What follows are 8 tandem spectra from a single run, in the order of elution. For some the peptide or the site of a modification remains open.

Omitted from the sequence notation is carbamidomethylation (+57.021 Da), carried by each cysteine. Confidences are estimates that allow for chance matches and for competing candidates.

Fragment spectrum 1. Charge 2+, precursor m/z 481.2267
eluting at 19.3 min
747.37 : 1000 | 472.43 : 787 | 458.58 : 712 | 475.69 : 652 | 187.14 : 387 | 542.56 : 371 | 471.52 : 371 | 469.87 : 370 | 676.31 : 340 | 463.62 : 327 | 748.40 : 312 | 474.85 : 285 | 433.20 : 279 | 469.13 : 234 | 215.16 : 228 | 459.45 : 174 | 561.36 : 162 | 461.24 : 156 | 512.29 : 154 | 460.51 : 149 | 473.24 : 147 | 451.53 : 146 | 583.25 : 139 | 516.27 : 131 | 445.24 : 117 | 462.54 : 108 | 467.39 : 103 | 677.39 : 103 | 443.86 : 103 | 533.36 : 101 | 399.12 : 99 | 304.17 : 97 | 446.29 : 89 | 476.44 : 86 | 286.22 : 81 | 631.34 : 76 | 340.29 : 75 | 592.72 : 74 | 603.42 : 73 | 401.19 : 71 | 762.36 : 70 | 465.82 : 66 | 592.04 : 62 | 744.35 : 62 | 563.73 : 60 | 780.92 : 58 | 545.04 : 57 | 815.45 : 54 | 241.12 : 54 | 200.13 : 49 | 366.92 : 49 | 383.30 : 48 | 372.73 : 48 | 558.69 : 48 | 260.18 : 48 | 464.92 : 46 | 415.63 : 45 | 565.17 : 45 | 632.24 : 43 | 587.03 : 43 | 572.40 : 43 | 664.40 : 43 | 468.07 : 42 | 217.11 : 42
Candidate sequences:
1. N[+0.9840]VADADVEK - secure, 98%
Modified residues: deamidation on N1
Formula: C39H64N10O18
Theoretical neutral mass: 960.4400 Da
Error: -1.2 ppm
Protein's organism: Eubacterium limosum
Annotation:
561.36	y5
676.31	y6
747.37	y7
215.16	b2
286.22	b3
401.19	b4
815.45	b8
383.30	b4-H2O
187.14	a2
472.43	precursor-H2O^2
677.39	y6 13C
748.40	y7 13C

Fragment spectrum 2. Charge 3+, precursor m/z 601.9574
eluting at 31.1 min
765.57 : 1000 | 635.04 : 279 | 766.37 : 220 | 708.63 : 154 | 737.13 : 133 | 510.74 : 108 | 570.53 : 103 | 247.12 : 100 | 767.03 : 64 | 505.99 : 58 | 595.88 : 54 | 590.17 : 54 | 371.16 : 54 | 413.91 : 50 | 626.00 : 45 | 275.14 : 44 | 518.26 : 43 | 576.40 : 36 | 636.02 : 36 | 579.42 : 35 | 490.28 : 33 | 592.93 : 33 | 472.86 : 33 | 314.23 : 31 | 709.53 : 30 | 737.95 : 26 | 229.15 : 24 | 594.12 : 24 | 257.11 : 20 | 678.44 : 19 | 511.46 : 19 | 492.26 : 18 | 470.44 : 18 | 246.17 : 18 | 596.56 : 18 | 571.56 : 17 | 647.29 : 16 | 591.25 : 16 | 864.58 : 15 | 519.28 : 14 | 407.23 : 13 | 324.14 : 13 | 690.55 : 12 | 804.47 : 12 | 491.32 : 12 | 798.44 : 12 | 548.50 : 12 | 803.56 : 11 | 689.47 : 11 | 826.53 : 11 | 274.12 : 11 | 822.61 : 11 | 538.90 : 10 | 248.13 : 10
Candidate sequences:
1. CLGGFEEAIHISQ[+0.9840]VDK - uncertain, 40%
2. none of these - uncertain, 60%
Annotation:
490.28	y4
570.53	y10^2
635.04	y11^2
708.63	y12^2
737.13	y13^2
765.57	y14^2
491.32	y4 13C

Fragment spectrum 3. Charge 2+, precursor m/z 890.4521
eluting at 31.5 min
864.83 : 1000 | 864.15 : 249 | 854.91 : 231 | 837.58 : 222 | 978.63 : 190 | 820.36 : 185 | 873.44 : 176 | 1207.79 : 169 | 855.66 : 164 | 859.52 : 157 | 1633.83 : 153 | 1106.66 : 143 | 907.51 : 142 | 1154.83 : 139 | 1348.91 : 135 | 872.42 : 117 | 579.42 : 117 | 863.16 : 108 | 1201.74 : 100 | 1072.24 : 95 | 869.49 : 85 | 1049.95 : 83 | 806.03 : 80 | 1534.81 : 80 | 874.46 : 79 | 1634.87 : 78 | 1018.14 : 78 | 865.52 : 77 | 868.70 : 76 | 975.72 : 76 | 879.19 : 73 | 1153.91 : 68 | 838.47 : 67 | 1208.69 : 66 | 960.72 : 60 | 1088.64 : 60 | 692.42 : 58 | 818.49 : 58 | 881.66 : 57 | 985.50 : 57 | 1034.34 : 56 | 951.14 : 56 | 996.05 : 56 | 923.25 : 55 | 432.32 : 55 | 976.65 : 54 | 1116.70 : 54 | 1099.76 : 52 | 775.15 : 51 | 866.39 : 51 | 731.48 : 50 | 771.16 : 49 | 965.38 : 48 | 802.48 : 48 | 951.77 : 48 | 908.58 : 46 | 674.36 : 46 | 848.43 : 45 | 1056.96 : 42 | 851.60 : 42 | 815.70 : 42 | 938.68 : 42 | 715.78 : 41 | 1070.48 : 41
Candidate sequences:
1. MVQDVTGAASQIFN[+0.9840]AVK - probable, 95%
Modified residues: deamidation on N14
Formula: C77H126N20O26S
Theoretical neutral mass: 1778.8873 Da
Error: +1.3 ppm
Annotation:
432.32	y4
579.42	y5
692.42	y6
820.36	y7
907.51	y8
978.63	y9
1049.95	y10
1106.66	y11
1207.79	y12
674.36	b6
731.48	b7
873.44	b9
1201.74	b12
1348.91	b13
1534.81	b15
1633.83	b16
855.66	b9-H2O
1070.48	b11-H2O
881.66	precursor-H2O^2
874.46	b9 13C
908.58	y8 13C
1208.69	y12 13C
1634.87	b16 13C

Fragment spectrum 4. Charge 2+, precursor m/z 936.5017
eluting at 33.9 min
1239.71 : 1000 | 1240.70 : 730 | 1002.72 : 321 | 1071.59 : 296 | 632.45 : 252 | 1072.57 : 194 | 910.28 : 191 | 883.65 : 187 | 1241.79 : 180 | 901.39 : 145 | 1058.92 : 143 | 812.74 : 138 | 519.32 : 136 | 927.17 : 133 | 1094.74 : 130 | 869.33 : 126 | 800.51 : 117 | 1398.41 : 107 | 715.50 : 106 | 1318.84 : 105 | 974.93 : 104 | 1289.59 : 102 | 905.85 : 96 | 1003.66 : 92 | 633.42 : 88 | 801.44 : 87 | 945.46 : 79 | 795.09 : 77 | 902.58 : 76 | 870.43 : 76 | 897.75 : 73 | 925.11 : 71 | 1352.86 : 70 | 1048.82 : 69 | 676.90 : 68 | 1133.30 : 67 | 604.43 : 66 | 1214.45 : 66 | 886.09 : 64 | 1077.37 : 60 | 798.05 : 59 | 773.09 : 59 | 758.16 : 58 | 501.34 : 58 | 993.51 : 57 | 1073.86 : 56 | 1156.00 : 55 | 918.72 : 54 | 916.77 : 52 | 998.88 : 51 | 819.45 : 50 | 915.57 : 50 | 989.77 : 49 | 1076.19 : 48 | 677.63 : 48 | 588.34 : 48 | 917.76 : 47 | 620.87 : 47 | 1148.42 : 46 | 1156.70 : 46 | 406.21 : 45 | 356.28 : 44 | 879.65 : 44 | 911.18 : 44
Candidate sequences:
1. IYLELPAPGQVDITADR isolated at M+1 - favoured, 75%
2. none of these - outside chance, 25%
Annotation:
1071.59	y10
1239.71	y12
1352.86	y13
676.90	y13^2
798.05	y15^2
519.32	b4
632.45	b5
800.51	b7
501.34	b4-H2O
604.43	a5
927.17	precursor-H2O^2
633.42	b5 13C
1072.57	y10 13C
1240.70	y12 13C

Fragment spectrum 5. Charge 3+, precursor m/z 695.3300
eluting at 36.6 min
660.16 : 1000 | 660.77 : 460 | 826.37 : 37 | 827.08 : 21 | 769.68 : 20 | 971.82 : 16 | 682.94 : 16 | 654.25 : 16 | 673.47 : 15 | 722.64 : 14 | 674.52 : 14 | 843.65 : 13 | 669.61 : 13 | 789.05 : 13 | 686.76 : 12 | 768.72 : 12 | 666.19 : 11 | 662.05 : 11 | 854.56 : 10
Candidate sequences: not identified

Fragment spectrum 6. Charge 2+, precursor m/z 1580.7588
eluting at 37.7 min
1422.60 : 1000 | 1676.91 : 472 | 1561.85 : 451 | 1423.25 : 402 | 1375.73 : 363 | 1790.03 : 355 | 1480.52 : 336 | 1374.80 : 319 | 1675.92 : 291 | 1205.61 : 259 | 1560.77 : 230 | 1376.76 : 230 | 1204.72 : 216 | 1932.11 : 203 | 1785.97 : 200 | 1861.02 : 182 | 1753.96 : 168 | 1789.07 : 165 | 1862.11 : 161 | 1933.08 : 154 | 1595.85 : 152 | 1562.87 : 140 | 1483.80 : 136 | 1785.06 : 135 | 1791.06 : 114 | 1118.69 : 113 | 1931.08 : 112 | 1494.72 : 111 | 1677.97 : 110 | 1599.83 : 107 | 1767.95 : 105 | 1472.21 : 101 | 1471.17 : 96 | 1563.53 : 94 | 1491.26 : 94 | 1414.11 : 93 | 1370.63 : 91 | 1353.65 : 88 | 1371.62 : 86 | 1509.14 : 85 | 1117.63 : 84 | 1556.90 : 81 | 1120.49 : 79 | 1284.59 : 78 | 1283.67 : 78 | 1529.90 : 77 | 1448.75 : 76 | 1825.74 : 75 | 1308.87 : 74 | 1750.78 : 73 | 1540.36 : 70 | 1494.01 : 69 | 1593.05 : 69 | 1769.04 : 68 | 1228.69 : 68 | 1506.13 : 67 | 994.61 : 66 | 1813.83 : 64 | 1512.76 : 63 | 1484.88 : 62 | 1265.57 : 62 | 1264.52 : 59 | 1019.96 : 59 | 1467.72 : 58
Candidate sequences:
1. TVDPNNLEETDAALDWGLSN[+0.9840]DEASVIITR isolated at M+1 - favoured, 75%
2. TVDPNN[+0.9840]LEETDAALDWGLSNDEASVIITR isolated at M+1 - outside chance, 5%
3. none of these - outside chance, 20%
Annotation (top candidate):
1118.69	y10
1205.61	y11
1375.73	y13
1561.85	y14
1676.91	y15
1790.03	y16
1861.02	y17
1932.11	y18
1422.60	y26^2
1480.52	y27^2
1529.90	y28^2
1228.69	b11
1370.63	b13
1483.80	b14
994.61	b9-H2O
1353.65	b13-NH3
1767.95	b16-NH3
1813.83	a17
1371.62	b13 13C
1376.76	y13 13C
1484.88	b14 13C
1562.87	y14 13C
1677.97	y15 13C
1769.04	b16-NH3 13C
1791.06	y16 13C
1862.11	y17 13C
1933.08	y18 13C

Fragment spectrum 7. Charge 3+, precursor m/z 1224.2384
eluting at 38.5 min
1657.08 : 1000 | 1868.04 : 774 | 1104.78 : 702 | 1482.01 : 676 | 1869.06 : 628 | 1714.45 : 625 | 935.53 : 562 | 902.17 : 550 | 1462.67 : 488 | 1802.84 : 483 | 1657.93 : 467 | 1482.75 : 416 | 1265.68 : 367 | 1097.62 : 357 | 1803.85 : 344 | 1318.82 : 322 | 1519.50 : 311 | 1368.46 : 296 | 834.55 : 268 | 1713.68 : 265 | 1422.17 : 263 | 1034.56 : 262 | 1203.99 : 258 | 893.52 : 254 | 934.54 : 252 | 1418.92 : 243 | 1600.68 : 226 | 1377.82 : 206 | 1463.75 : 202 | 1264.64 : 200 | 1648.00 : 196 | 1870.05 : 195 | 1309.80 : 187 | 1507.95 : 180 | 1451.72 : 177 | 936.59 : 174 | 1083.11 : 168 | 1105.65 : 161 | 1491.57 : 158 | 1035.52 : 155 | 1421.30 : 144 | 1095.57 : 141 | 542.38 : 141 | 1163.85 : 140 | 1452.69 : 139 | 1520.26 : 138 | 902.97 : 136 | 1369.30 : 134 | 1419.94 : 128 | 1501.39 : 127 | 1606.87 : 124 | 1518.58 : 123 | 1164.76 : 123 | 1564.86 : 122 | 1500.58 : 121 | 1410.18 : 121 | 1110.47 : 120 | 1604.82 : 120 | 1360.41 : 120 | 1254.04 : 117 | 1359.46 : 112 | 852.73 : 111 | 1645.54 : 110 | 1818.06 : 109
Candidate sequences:
1. VFDMSQPVFHNCPGWPTYELTEVTYEAINPK isolated at M+1 - probable, 85%
2. VFDMSQPVFHN[+0.9840]CPGWPTYELTEVTYEAINPK - outside chance, 5%
3. VFDMSQ[+0.9840]PVFHNCPGWPTYELTEVTYEAINPK - outside chance, 5%
The 1 Da shift has two readings: isotope or deamidation.
Modified residues: only the fixed ones
Formula: C168H241N39O50S2
Theoretical neutral mass: 3668.6956 Da
Protein's organism: Eubacterium limosum
Annotation (top candidate):
542.38	y5
834.55	y7
935.53	y8
1034.56	y9
1264.64	y11
1377.82	y12
1868.04	y16
934.54	y16^2
1104.78	y19^2
1482.01	y25^2
1462.67	b12
1802.84	b15
902.17	b15^2
1203.99	b20^2
1254.04	b21^2
1318.82	b22^2
1368.46	b23^2
1418.92	b24^2
1500.58	b25^2
1564.86	b26^2
1600.68	b27^2
1657.08	b28^2
1713.68	b29^2
1095.57	y19-H2O^2
1309.80	b22-H2O^2
1648.00	b28-H2O^2
936.59	y8 13C
1035.52	y9 13C
1463.75	b12 13C
1803.85	b15 13C
1869.06	y16 13C

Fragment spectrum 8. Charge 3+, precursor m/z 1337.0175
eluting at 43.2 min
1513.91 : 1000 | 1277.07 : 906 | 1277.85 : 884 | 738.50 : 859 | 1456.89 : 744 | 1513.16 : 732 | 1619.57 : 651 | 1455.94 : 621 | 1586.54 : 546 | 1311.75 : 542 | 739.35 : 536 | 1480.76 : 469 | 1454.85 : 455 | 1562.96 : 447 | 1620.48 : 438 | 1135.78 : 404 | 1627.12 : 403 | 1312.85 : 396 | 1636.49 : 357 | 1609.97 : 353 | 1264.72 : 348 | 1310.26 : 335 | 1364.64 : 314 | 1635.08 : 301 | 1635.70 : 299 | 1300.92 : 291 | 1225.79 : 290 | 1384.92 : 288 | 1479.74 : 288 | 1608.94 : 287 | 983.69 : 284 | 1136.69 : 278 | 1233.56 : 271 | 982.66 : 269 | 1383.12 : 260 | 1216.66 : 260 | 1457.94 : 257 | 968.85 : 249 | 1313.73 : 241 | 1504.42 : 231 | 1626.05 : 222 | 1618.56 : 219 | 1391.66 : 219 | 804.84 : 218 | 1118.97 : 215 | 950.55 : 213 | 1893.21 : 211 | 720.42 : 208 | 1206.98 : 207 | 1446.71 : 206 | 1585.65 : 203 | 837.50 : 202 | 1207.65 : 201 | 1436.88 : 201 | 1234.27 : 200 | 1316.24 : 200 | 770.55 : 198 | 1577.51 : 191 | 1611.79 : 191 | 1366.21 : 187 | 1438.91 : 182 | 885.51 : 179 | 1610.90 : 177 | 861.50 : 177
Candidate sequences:
1. LDLPMTVLVNEGTASSSEILSGAIQ[+0.9840]DTGAGQLVGTQTFGK isolated at M+2 - uncertain, 60%
2. LDLPMTVLVNEGTASSSEILSGAIQDTGAGQ[+0.9840]LVGTQTFGK isolated at M+2 - outside chance, 25%
Annotation (top candidate):
738.50	y7
837.50	y8
950.55	y9
1135.78	y11
1206.98	y12
1364.64	y14
1479.74	y15
1608.94	y16
861.50	y17^2
1233.56	y25^2
1277.07	y26^2
1391.66	y29^2
1513.16	y31^2
1562.96	y32^2
1619.57	y33^2
770.55	b7
982.66	b9
1225.79	b11
1454.85	b14
1264.72	b25^2
1635.70	b33^2
720.42	y7-H2O
1504.42	y31-H2O^2
1207.65	b11-H2O
1611.79	b16-NH3
1436.88	b29^2 or b14-H2O
739.35	y7 13C
1136.69	y11 13C
1609.97	y16 13C

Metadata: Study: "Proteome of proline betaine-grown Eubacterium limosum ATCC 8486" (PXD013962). Organism(s): Eubacterium limosum. The sample: strain: ATCC 8486; material: cells; medium: defined medium with 50 mM proline betaine; treatment: growth substrate proline betaine. Digestion enzyme: trypsin. Spectra were acquired on Orbitrap Fusion. The fragment scans are low resolution (about ±0.5 m/z).